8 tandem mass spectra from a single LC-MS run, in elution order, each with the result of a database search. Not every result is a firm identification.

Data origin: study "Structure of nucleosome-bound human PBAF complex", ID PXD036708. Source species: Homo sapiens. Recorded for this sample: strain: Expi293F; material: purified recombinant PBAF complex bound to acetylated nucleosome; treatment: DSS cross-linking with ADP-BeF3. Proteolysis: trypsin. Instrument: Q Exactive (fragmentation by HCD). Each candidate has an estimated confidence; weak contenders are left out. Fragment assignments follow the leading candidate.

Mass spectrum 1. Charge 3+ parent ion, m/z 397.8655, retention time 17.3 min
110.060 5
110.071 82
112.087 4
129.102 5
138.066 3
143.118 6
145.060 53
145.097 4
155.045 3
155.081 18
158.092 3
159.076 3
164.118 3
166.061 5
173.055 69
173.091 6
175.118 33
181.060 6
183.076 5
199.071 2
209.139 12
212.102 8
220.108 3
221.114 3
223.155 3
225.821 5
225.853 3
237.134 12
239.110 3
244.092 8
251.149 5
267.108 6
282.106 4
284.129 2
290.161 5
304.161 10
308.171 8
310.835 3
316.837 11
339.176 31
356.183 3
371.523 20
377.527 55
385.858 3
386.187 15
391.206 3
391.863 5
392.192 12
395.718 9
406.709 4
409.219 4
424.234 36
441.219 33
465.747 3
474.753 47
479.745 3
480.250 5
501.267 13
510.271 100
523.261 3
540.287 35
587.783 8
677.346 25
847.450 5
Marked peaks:
  441.219 y3
  221.114 y3++
  540.287 y4
  677.346 y5
  339.176 y5++
  474.753 y8++
  316.837 y8+++
  244.092 b2
  129.102 y1-H2O
  523.261 y4-NH3
  465.747 y8-H2O++
  391.863 p-H2O+++
  392.192 p-NH3+++
  409.219 ATVH internal
  110.071 immonium H
Candidates, best first:
* DQATVHVYMK (prob. 0.85)
* something else (prob. 0.15)
Modified residues: none
Elemental formula: C52H82N14O16S
Mass error: -0.6 ppm
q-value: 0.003
Residues whose order the peaks leave open: D1-Q2, A3-V5, Y8-K10

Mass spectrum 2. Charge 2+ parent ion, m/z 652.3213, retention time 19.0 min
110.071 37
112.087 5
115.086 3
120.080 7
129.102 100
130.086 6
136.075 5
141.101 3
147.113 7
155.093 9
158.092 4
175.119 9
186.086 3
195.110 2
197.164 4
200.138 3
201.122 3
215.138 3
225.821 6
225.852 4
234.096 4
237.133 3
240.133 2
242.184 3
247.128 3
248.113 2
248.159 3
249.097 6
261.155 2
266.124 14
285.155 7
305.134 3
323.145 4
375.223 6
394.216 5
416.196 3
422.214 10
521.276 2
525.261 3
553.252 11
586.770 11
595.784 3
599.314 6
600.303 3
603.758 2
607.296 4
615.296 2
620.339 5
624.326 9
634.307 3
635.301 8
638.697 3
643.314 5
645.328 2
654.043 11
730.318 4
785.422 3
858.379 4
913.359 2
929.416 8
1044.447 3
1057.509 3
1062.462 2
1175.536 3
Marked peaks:
  247.128 y2
  375.223 y3
  1062.462 y9
  1175.536 y10
  242.184 b2
  615.296 b5
  730.318 b6
  858.379 b7
  929.416 b8
  1057.509 b9
  586.770 b10++
  1044.447 y9-H2O
  643.314 p-H2O++
Candidates, best first:
* KLEEDDQAKDI (prob. 0.90)
Modified residues: none
Elemental formula: C54H90N14O23
Mass error: -1.7 ppm
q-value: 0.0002
Residues whose order the peaks leave open: E3-D5

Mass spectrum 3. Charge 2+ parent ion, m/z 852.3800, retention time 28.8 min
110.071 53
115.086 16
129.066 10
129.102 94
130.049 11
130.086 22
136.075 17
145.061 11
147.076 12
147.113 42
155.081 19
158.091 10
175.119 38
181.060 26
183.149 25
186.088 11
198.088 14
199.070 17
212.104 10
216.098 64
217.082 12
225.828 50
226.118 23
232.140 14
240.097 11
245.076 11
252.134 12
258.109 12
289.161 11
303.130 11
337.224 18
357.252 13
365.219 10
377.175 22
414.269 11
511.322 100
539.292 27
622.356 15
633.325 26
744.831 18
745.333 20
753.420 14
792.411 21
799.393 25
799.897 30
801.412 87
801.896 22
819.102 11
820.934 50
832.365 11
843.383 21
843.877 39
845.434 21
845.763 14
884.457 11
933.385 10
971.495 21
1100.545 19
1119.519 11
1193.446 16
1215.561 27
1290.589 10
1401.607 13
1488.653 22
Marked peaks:
  147.113 y1
  357.252 y3
  414.269 y4
  511.322 y5
  753.420 y7
  884.457 y8
  971.495 y9
  1100.545 y10
  1215.561 y11
  1401.607 y13
  1488.653 y14
  744.831 y14++
  216.098 b2
  303.130 b3
  1193.446 b11
  129.102 y1-H2O
  130.086 y1-NH3
  622.356 y6-NH3
  198.088 b2-H2O
  199.070 b2-NH3
  843.383 p-H2O++
  843.877 p-NH3++
  252.134 PGP internal
  365.219 PGPI internal
  745.333 y14++ isotope
Candidates, best first:
* SQSGEDESMNQPGPIK (prob. 0.99)
Modified residues: none
Elemental formula: C68H110N20O29S
Mass error: -0.8 ppm
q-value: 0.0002
Residues whose order the peaks leave open: S1-Q2, G4-E5, N10-Q11, P14-I15

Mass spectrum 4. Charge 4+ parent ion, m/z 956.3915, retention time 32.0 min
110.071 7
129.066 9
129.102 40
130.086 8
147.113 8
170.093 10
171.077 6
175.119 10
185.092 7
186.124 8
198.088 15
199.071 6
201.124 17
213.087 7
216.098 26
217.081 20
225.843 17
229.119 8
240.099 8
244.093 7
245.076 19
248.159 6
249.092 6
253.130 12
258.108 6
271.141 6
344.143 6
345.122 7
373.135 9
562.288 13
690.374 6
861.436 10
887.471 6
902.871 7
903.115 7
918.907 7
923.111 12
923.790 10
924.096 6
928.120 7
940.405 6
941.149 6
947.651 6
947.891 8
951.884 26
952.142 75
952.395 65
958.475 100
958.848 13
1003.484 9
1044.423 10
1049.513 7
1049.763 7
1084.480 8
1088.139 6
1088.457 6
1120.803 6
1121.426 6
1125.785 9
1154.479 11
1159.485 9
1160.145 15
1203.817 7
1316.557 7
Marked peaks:
  147.113 y1
  248.159 y2
  253.130 y4++
  562.288 y5
  690.374 y6
  861.436 y8
  1049.513 y10
  918.907 y17++
  1084.480 y20++
  1044.423 y28+++
  216.098 b3
  129.102 y1-H2O
  130.086 y1-NH3
  198.088 b3-H2O
  345.122 b4-H2O
  951.884 p-H2O++++
  952.142 p-NH3++++
  344.143 DLD internal
  373.135 DEQ internal
  952.395 p-NH3++++ isotope
Candidates, best first:
* GGTM[Oxidation]TDLDEQEDESMETTGKDEDENSTGNKGEQTK (prob. 0.60)
* GGTMTDLDEQEDESM[Oxidation]ETTGKDEDENSTGNKGEQTK (prob. 0.30)
These differ only in where the modification sits.

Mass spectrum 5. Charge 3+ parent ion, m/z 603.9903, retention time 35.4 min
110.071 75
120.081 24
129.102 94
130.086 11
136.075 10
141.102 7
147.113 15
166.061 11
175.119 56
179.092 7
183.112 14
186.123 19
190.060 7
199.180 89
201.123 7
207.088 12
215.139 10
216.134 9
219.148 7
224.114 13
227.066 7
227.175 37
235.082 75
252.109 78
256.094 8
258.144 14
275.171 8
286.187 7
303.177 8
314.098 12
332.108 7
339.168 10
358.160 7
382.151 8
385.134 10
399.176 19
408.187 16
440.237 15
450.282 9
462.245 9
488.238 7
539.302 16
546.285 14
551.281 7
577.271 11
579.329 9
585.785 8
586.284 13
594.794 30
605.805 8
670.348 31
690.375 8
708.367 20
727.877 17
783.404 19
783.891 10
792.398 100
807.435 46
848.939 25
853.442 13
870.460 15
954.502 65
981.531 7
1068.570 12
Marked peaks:
  147.113 y1
  275.171 y2
  690.375 y6
  853.442 y7
  981.531 y8
  1068.570 y9
  727.877 y13++
  792.398 y14++
  848.939 y15++
  227.175 b2
  129.102 y1-H2O
  130.086 y1-NH3
  258.144 y2-NH3
  783.891 y14-NH3++
  199.180 a2
  314.098 EDS-H2O internal
  332.108 EDS internal
  358.160 LED internal
  136.075 immonium Y
Candidates, best first:
* LLEDSALSKYDATKQK (prob. 0.99)
Modified residues: none
Elemental formula: C79H132N20O28
Mass error: -1.6 ppm
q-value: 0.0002
Residues whose order the peaks leave open: D4-L7, D11-K14

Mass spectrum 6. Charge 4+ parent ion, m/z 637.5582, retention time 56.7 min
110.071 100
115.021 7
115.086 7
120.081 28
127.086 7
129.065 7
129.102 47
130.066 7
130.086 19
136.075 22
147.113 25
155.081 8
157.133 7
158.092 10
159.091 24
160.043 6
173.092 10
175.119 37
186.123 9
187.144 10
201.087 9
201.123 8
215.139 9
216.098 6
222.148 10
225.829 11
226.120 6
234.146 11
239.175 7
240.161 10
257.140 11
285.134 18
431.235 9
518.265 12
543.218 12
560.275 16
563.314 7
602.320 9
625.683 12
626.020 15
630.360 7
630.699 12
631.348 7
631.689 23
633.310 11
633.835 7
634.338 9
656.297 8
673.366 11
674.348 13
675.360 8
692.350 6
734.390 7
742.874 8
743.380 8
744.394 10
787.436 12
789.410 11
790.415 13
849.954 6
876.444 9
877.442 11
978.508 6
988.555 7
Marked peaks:
  175.119 y1
  431.235 y3
  560.275 y4
  673.366 y5
  744.394 y6
  285.134 b2
  543.218 b4
  656.297 b5
  158.092 y1-NH3
  692.350 y11-H2O++
  257.140 a2
  633.310 p-NH3++++
  110.071 immonium H
  120.081 immonium F
Candidates, best first:
* HFEELETIM[Oxidation]DREKEALEQQR (prob. 0.90)
Modified residues: oxidation on M9
Elemental formula: C107H171N31O39S
Mass error: -1.3 ppm
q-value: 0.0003
Residues whose order the peaks leave open: H1-F2, E6-E14

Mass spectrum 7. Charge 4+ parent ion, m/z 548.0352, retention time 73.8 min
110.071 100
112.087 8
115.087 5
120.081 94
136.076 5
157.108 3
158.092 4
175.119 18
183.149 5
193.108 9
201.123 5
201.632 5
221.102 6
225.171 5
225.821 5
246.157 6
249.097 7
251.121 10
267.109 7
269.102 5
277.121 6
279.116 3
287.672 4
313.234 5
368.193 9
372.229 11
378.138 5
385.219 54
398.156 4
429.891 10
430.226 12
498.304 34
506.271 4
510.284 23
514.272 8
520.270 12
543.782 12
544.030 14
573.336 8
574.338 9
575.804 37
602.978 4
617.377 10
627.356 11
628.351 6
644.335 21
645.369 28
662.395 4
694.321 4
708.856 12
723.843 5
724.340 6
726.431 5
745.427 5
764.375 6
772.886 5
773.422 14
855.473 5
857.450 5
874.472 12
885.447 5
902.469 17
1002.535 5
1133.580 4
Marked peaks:
  175.119 y1
  246.157 y2
  201.632 y3++
  372.229 y6++
  510.284 y8++
  575.804 y9++
  644.335 y10++
  429.891 y10+++
  708.856 y11++
  772.886 y12++
  385.219 b3
  498.304 b4
  645.369 b5
  773.422 b6
  902.469 b7
  520.270 b8++
  723.843 b11++
  157.108 y1-H2O
  158.092 y1-NH3
  514.272 y4-NH3
  726.431 y6-NH3
  855.473 y7-NH3
  1002.535 y8-NH3
  1133.580 y9-NH3
  368.193 b3-NH3
  627.356 b5-H2O
  628.351 b5-NH3
  885.447 b7-NH3
  764.375 b12-H2O++
  617.377 a5
  874.472 a7
  543.782 p-NH3++++
  249.097 EH-H2O internal
  251.121 MF-CO internal
  267.109 EH internal
  279.116 MF internal
  110.071 immonium H
  112.087 immonium R-NH3
  120.081 immonium F
  430.226 y10+++ isotope
  544.030 p-NH3++++ isotope
  724.340 b11++ isotope
Candidates, best first:
* RLDLFQEHMFEVLERAR (prob. 0.99)
Modified residues: none
Elemental formula: C97H153N29O27S
Mass error: -4.3 ppm
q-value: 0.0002
Residues whose order the peaks leave open: R1-D3, F10-E11, V12-E14

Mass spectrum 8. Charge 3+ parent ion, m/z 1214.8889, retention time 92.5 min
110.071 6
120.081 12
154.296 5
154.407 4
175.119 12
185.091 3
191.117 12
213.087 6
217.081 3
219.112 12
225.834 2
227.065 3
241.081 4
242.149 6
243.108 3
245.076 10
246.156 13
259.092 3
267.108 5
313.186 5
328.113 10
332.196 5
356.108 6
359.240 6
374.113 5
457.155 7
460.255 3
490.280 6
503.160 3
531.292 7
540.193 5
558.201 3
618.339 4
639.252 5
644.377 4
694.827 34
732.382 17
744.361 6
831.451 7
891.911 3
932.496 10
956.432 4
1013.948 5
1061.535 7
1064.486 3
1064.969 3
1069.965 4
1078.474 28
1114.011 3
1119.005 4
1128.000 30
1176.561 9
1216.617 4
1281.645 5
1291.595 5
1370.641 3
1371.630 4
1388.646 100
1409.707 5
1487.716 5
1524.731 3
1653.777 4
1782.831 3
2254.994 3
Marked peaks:
  175.119 y1
  246.156 y2
  359.240 y3
  490.280 y4
  618.339 y5
  732.382 y6
  831.451 y7
  932.496 y8
  1061.535 y9
  1176.561 y10
  1291.595 y11
  1388.646 y12
  694.827 y12++
  1487.716 y13
  744.361 y13++
  219.112 b2
  332.196 b3
  460.255 b4
  531.292 b5
  644.377 b6
  1281.645 b11
  1409.707 b12
  1524.731 b13
  1653.777 b14
  1782.831 b15
  891.911 b15++
  956.432 b16++
  1013.948 b17++
  1078.474 b18++
  2254.994 b19
  1128.000 b19++
  1370.641 y12-H2O
  1371.630 y12-NH3
  1119.005 b19-H2O++
  191.117 a2
  185.091 PD-CO internal
  213.087 PD internal
  217.081 DE-CO internal
  227.065 DE-H2O internal
  241.081 EE-H2O internal
  242.149 LQ internal
  243.108 NQ internal
  245.076 DE internal
  259.092 EE internal
  267.108 EH internal
  313.186 LQA internal
  328.113 PDD internal
  457.155 PDDE internal
  503.160 DEEE internal
  558.201 PDDET internal
  110.071 immonium H
  120.081 immonium F
Candidates, best first:
* AFLQAILEHEEQDEEEDEVPDDETVNQMIAR (prob. 0.90)
Modified residues: none
Elemental formula: C153H236N40O61S
Mass error: +3.7 ppm
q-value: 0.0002
Residues whose order the peaks leave open: A1-F2, L7-E11